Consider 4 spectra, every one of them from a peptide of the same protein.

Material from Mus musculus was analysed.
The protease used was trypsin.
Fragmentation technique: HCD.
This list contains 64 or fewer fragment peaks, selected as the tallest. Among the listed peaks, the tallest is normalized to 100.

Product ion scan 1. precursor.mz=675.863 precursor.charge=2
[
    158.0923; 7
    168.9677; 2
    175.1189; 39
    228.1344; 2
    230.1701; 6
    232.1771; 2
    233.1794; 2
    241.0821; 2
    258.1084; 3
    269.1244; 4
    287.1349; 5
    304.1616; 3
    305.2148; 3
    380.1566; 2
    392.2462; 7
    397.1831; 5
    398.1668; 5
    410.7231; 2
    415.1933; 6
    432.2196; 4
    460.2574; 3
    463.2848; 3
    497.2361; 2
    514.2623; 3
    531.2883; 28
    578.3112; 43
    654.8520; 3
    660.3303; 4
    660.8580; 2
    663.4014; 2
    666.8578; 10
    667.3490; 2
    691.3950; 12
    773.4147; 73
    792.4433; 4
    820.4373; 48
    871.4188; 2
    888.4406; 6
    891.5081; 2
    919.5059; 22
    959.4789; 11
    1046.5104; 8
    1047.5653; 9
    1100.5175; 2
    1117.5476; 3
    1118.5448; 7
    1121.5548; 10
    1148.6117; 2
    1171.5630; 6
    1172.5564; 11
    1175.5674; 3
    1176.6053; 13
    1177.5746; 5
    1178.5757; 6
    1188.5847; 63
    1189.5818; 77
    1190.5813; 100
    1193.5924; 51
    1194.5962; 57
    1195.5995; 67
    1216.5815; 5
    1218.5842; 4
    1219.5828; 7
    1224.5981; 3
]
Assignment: (+304.21)-SADLEVQER (99%)
Ion assignments:
[
    158.0923; 7 y1-NH3+
    168.9677; 2 unknown
    175.1189; 39 y1+
    228.1344; 2 unknown
    230.1701; 6 unknown
    232.1771; 2 unknown
    233.1794; 2 unknown
    241.0821; 2 unknown
    258.1084; 3 unknown
    269.1244; 4 unknown
    287.1349; 5 y2-NH3+
    304.1616; 3 y2+
    305.2148; 3 whole tag
    380.1566; 2 unknown
    392.2462; 7 b1+
    397.1831; 5 unknown
    398.1668; 5 unknown
    410.7231; 2 unknown
    415.1933; 6 y3-NH3+
    432.2196; 4 y3+
    460.2574; 3 unknown
    463.2848; 3 b2+
    497.2361; 2 unknown
    514.2623; 3 y4-NH3+
    531.2883; 28 y4+
    578.3112; 43 b3+
    654.8520; 3 unknown
    660.3303; 4 y5+
    660.8580; 2 unknown
    663.4014; 2 a4+
    666.8578; 10 prec-H2O++
    667.3490; 2 prec-NH3++
    691.3950; 12 b4+
    773.4147; 73 y6+
    792.4433; 4 a5+
    820.4373; 48 b5+
    871.4188; 2 y7-NH3+
    888.4406; 6 y7+
    891.5081; 2 a6+
    919.5059; 22 b6+
    959.4789; 11 y8+
    1046.5104; 8 unknown
    1047.5653; 9 b7+
    1100.5175; 2 unknown
    1117.5476; 3 unknown
    1118.5448; 7 unknown
    1121.5548; 10 unknown
    1148.6117; 2 a8+
    1171.5630; 6 unknown
    1172.5564; 11 unknown
    1175.5674; 3 unknown
    1176.6053; 13 b8+
    1177.5746; 5 unknown
    1178.5757; 6 unknown
    1188.5847; 63 unknown
    1189.5818; 77 unknown
    1190.5813; 100 unknown
    1193.5924; 51 unknown
    1194.5962; 57 unknown
    1195.5995; 67 unknown
    1216.5815; 5 unknown
    1218.5842; 4 unknown
    1219.5828; 7 unknown
    1224.5981; 3 unknown
]

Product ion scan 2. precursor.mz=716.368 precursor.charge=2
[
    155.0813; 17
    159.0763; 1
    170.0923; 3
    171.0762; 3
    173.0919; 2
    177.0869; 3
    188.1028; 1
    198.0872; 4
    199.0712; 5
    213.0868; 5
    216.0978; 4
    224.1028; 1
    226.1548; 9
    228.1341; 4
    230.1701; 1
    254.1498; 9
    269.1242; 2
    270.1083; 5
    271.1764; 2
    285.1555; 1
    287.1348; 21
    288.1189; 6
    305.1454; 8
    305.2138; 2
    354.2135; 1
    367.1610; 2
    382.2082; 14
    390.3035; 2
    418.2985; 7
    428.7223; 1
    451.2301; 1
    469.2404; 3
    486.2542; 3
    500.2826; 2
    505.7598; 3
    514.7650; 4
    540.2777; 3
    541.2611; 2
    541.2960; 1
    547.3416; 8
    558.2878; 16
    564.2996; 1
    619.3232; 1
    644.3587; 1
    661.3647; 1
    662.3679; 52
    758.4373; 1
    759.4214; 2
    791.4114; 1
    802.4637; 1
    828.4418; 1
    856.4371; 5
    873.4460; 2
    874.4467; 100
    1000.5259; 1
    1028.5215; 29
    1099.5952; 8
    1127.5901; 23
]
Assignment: (+304.21)-LEDPDPGVQSA (99%)
Ion assignments:
[
    155.0813; 17 PG internal
    159.0763; 1 y2-H2O+
    170.0923; 3 unknown
    171.0762; 3 unknown
    173.0919; 2 unknown
    177.0869; 3 y2+
    188.1028; 1 QS-CO internal
    198.0872; 4 QS-H2O internal
    199.0712; 5 unknown
    213.0868; 5 DP internal
    216.0978; 4 QS internal
    224.1028; 1 unknown
    226.1548; 9 unknown
    228.1341; 4 VQ internal
    230.1701; 1 unknown
    254.1498; 9 PGV internal
    269.1242; 2 unknown
    270.1083; 5 DPG internal
    271.1764; 2 unknown
    285.1555; 1 GVQ internal
    287.1348; 21 y3-H2O+
    288.1189; 6 y3-NH3+
    305.1454; 8 y3+
    305.2138; 2 whole tag
    354.2135; 1 unknown
    367.1610; 2 PDPG internal
    382.2082; 14 PGVQ internal
    390.3035; 2 a1+
    418.2985; 7 b1+
    428.7223; 1 unknown
    451.2301; 1 unknown
    469.2404; 3 PGVQS internal
    486.2542; 3 unknown
    500.2826; 2 unknown
    505.7598; 3 unknown
    514.7650; 4 unknown
    540.2777; 3 y6-H2O+
    541.2611; 2 y6-NH3+
    541.2960; 1 unknown
    547.3416; 8 b2+
    558.2878; 16 y6+
    564.2996; 1 unknown
    619.3232; 1 unknown
    644.3587; 1 b3-H2O+
    661.3647; 1 unknown
    662.3679; 52 b3+
    758.4373; 1 unknown
    759.4214; 2 b4+
    791.4114; 1 unknown
    802.4637; 1 unknown
    828.4418; 1 unknown
    856.4371; 5 b5-H2O+
    873.4460; 2 unknown
    874.4467; 100 b5+
    1000.5259; 1 a7+
    1028.5215; 29 b7+
    1099.5952; 8 a8+
    1127.5901; 23 b8+
]

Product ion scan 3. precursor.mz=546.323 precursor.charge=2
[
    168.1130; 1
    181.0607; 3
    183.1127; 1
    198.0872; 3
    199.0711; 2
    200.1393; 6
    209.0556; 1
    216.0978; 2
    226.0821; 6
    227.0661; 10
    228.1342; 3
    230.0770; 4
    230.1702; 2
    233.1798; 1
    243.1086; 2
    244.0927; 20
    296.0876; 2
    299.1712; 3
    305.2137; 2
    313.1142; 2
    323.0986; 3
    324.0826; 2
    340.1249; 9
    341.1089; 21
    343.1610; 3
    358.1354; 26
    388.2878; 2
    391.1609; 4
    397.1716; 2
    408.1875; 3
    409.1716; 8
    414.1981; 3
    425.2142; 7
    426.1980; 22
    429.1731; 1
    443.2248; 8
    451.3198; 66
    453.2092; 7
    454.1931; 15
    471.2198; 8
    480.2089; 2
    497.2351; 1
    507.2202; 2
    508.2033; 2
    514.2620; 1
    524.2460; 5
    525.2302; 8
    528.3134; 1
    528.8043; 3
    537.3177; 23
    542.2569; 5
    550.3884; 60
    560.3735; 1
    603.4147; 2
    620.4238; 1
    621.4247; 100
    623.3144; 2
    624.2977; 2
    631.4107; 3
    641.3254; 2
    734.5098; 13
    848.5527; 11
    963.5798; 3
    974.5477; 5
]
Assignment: QDNIAVK(+304.21) (99%)
Ion assignments:
[
    168.1130; 1 unknown
    181.0607; 3 unknown
    183.1127; 1 unknown
    198.0872; 3 unknown
    199.0711; 2 unknown
    200.1393; 6 NI-CO internal
    209.0556; 1 unknown
    216.0978; 2 a2+
    226.0821; 6 b2-H2O+
    227.0661; 10 b2-NH3+
    228.1342; 3 NI internal
    230.0770; 4 DN internal
    230.1702; 2 unknown
    233.1798; 1 unknown
    243.1086; 2 unknown
    244.0927; 20 b2+
    296.0876; 2 unknown
    299.1712; 3 NIA internal
    305.2137; 2 whole tag
    313.1142; 2 unknown
    323.0986; 3 unknown
    324.0826; 2 unknown
    340.1249; 9 b3-H2O+
    341.1089; 21 b3-NH3+
    343.1610; 3 DNI internal
    358.1354; 26 b3+
    388.2878; 2 unknown
    391.1609; 4 unknown
    397.1716; 2 unknown
    408.1875; 3 unknown
    409.1716; 8 unknown
    414.1981; 3 DNIA internal
    425.2142; 7 unknown
    426.1980; 22 unknown
    429.1731; 1 unknown
    443.2248; 8 a4+
    451.3198; 66 y1+
    453.2092; 7 b4-H2O+
    454.1931; 15 b4-NH3+
    471.2198; 8 b4+
    480.2089; 2 unknown
    497.2351; 1 unknown
    507.2202; 2 unknown
    508.2033; 2 unknown
    514.2620; 1 a5+
    524.2460; 5 b5-H2O+
    525.2302; 8 b5-NH3+
    528.3134; 1 unknown
    528.8043; 3 unknown
    537.3177; 23 prec-H2O++
    542.2569; 5 b5+
    550.3884; 60 y2+
    560.3735; 1 unknown
    603.4147; 2 y3-H2O+
    620.4238; 1 unknown
    621.4247; 100 y3+
    623.3144; 2 b6-H2O+
    624.2977; 2 b6-NH3+
    631.4107; 3 unknown
    641.3254; 2 b6+
    734.5098; 13 y4+
    848.5527; 11 y5+
    963.5798; 3 y6+
    974.5477; 5 unknown
]

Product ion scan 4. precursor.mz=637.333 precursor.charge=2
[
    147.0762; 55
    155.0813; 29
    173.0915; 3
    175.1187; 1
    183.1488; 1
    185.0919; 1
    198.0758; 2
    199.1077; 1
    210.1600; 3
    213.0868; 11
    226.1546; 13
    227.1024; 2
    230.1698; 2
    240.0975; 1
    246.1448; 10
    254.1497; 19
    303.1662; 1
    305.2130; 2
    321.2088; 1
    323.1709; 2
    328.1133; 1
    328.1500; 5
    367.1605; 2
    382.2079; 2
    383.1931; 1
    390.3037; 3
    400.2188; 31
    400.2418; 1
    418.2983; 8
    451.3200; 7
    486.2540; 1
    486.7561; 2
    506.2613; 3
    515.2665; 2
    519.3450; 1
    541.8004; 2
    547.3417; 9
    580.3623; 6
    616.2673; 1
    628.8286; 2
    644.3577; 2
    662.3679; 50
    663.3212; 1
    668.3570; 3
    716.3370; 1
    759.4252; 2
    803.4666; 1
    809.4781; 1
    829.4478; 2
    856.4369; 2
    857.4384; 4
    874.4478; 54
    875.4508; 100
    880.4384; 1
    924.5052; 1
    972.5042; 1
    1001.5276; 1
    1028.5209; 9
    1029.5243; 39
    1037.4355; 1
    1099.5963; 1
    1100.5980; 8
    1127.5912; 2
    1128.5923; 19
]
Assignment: (+304.21)-LEDPDPGVQ (99%)
Ion assignments:
[
    147.0762; 55 y1+
    155.0813; 29 PG internal
    173.0915; 3 unknown
    175.1187; 1 unknown
    183.1488; 1 unknown
    185.0919; 1 DP-CO internal
    198.0758; 2 unknown
    199.1077; 1 unknown
    210.1600; 3 unknown
    213.0868; 11 DP internal
    226.1546; 13 unknown
    227.1024; 2 unknown
    230.1698; 2 unknown
    240.0975; 1 unknown
    246.1448; 10 y2+
    254.1497; 19 PGV internal
    303.1662; 1 y3+
    305.2130; 2 whole tag
    321.2088; 1 unknown
    323.1709; 2 unknown
    328.1133; 1 DPD internal
    328.1500; 5 unknown
    367.1605; 2 PDPG internal
    382.2079; 2 y4-H2O+
    383.1931; 1 y4-NH3+
    390.3037; 3 a1+
    400.2188; 31 y4+
    400.2418; 1 unknown
    418.2983; 8 b1+
    451.3200; 7 unknown
    486.2540; 1 unknown
    486.7561; 2 unknown
    506.2613; 3 unknown
    515.2665; 2 unknown
    519.3450; 1 a2+
    541.8004; 2 unknown
    547.3417; 9 b2+
    580.3623; 6 unknown
    616.2673; 1 unknown
    628.8286; 2 unknown
    644.3577; 2 b3-H2O+
    662.3679; 50 b3+
    663.3212; 1 unknown
    668.3570; 3 unknown
    716.3370; 1 unknown
    759.4252; 2 b4+
    803.4666; 1 unknown
    809.4781; 1 unknown
    829.4478; 2 unknown
    856.4369; 2 b5-H2O+
    857.4384; 4 unknown
    874.4478; 54 b5+
    875.4508; 100 unknown
    880.4384; 1 unknown
    924.5052; 1 unknown
    972.5042; 1 unknown
    1001.5276; 1 unknown
    1028.5209; 9 b7+
    1029.5243; 39 unknown
    1037.4355; 1 unknown
    1099.5963; 1 a8+
    1100.5980; 8 unknown
    1127.5912; 2 b8+
    1128.5923; 19 unknown
]

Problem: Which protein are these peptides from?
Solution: AP-3 complex subunit delta-1 (Ap3d1, O54774).

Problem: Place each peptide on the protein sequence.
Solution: QDNIAVK (49-55), LEDPDPGVQ (192-200), LEDPDPGVQSA (192-202), SADLEVQER (563-571).

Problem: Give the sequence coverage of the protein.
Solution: 27 of 1199 residues covered (2%).